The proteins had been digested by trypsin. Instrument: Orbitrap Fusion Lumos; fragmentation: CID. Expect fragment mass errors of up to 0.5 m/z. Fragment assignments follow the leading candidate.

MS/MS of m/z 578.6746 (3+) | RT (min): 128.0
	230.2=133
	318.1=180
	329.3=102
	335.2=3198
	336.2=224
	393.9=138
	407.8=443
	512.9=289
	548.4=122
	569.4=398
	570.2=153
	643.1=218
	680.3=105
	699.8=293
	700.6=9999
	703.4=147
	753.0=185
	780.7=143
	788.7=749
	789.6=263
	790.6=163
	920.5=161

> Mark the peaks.
335.2 y2 | 920.5 y7 | 407.8 b3++ | 512.9 b5++ | 569.4 b6++ | 643.1 b7++ | 700.6 b8++

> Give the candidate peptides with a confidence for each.
[TMT6plex]-VQK[TMT6plex]PIIFDC[Carbamidomethyl]R, probability 99%

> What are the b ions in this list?
b3, b5, b6, b7 and b8.

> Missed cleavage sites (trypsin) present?
There are none.

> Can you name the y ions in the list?
y2 and y7.